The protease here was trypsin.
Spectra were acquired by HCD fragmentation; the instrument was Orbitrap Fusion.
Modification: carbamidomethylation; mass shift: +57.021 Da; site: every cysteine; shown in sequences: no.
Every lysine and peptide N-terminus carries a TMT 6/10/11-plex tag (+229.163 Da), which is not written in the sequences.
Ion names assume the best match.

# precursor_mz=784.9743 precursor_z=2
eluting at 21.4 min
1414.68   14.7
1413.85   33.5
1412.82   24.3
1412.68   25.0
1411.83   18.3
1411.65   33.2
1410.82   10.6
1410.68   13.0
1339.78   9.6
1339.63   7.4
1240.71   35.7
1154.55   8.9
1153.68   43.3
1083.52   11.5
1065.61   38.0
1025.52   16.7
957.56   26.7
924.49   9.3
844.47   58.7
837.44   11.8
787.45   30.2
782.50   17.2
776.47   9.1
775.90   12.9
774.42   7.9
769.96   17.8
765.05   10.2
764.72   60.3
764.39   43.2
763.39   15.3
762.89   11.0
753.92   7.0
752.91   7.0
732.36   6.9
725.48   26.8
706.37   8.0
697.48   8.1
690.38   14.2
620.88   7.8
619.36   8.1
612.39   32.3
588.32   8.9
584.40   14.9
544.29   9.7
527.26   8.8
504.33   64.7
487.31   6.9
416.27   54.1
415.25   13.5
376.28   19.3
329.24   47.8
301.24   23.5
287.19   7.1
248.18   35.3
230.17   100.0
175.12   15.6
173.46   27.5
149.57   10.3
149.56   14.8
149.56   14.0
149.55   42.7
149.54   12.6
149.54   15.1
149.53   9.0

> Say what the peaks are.
376.28 [y1], 504.33 [y2], 619.36 [y3], 787.45 [y5], 844.47 [y6], 957.56 [y7], 1153.68 [y9], 1240.71 [y10], 329.24 [b1], 416.27 [b2], 612.39 [b4], 725.48 [b5], 782.50 [b6], 1065.61 [b9], 487.31 [y2-NH3], 301.24 [a1], 584.40 [a4], 697.48 [a5], 776.47 [precursor-NH3 2+], 230.17 [intact tag]

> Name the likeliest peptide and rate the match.
VSPVLGPADQK (99%)
Probably co-isolated: GQAGFFSTPGGASR (2+, m/z 784.91): 175.12 [y1], 415.25 [b2], 544.29 [y6], 690.38 [b5], 732.36 [y8], 837.44 [b6], 1025.52 [b8], 1083.52 [y11], 1154.55 [y12]